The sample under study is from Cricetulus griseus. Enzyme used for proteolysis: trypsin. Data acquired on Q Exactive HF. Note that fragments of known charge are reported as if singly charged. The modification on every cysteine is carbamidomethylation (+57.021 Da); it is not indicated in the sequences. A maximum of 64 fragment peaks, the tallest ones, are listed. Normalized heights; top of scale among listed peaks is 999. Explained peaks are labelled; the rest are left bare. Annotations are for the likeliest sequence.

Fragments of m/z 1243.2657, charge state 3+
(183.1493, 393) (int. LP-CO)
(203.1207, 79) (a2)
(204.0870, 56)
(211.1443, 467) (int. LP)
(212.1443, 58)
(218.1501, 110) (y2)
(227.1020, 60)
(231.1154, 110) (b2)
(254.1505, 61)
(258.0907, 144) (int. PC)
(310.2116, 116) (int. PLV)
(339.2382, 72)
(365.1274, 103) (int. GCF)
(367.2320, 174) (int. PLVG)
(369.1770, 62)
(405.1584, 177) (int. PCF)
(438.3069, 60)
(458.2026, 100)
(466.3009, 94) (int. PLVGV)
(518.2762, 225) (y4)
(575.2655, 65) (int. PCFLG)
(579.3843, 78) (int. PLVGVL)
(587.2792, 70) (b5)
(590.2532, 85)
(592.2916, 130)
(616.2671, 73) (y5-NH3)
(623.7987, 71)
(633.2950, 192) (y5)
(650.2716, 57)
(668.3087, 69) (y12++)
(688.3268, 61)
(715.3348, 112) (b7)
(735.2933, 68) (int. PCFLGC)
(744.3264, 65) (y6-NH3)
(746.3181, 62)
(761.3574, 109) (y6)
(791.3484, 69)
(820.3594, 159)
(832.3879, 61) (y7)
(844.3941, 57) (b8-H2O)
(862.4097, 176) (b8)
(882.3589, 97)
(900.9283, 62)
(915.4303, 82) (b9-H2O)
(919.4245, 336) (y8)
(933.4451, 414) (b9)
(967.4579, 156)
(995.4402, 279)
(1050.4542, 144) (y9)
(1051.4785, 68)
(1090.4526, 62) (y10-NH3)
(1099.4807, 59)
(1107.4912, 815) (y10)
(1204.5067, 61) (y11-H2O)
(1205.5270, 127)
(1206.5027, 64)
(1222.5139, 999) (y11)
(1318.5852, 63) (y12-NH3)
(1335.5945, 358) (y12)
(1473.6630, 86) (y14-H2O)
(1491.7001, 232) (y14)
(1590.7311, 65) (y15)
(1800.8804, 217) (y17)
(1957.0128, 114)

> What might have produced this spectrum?
1. MVIDQGAFAPCFLGCFLPLVGVLN(deam)GMSAQDNWAK - 99%